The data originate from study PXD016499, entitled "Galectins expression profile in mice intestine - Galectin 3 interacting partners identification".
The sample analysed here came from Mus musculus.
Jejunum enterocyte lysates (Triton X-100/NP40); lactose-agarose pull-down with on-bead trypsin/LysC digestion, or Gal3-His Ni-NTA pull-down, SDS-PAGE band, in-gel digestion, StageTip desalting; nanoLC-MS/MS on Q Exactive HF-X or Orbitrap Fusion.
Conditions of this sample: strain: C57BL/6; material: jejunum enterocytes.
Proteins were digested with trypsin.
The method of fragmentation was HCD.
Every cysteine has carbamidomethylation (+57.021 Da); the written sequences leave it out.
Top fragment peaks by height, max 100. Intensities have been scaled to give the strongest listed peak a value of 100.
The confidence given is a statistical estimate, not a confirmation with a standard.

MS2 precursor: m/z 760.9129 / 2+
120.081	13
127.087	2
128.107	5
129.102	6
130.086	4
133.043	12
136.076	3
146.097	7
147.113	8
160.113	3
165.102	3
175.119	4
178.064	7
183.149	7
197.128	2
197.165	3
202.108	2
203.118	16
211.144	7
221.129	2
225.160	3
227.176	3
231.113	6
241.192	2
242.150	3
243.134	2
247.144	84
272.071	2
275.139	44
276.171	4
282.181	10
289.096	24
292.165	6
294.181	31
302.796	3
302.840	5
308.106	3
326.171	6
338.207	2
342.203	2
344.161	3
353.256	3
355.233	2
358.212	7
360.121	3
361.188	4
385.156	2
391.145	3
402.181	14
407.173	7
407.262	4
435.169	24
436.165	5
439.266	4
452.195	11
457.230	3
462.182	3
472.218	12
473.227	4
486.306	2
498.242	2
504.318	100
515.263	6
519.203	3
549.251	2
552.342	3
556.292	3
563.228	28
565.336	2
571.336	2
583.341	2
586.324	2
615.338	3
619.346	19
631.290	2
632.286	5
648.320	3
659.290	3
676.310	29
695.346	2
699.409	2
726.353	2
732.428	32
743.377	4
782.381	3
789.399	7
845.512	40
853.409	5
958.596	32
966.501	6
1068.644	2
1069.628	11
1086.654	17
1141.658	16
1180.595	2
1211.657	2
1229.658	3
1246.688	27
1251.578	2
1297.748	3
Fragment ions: 147.113 [y(1) +K]; 294.181 [y(2) +F]; 407.262 [y(3) +I]; 504.318 [y(4) +P]; 619.346 [y(5) +D]; 732.428 [y(6) +L]; 845.512 [y(7) +I]; 958.596 [y(8) +L]; 1086.654 [y(9) +Q]; 1246.688 [y(10) +C]; 275.139 [b(2) +[Delta:H(2)C(2)]-TF]; 435.169 [b(3) +C]; 563.228 [b(4) +Q]; 676.310 [b(5) +L]; 789.399 [b(6) +I]; 129.102 [y(1)-H2O]; 130.086 [y(1)-NH3]; 276.171 [y(2)-H2O]; 486.306 [y(4)-H2O]; 1068.644 [y(9)-H2O]; 1069.628 [y(9)-NH3]; 1229.658 [y(10)-NH3]; 615.338 [y(10)-NH3^2+]; 659.290 [b(5)-NH3]; 247.144 [a(2)]; 407.173 [a(3)]; 648.320 [a(5)]; 183.149 [int. PI-CO]; 211.144 [int. PI]; 227.176 [int. LI]; 242.150 [int. QL]; 289.096 [int. CQ]; 308.106 [int. FC]; 326.171 [int. LDP]; 342.203 [int. ILD]; 355.233 [int. QLI]; 358.212 [int. PIF]; 402.181 [int. CQL]; 436.165 [int. FCQ]; 515.263 [int. CQLI]; 549.251 [int. FCQL]; 120.081 [imm F]; 133.043 [imm C(cam)]
Proposed sequence: [Delta:H(2)C(2)]-TFCQLILDPIFK
ID confidence: 0.85
Could also be: none of these (confidence 0.15)
Calculated mass: 1519.8109 Da; Error: +0.2 ppm; Share of listed intensity explained: 75%; Bonds covered: 10 of 11; Source protein: Elongation factor 2 (Eef2, P58252); Protein's organism: Mus musculus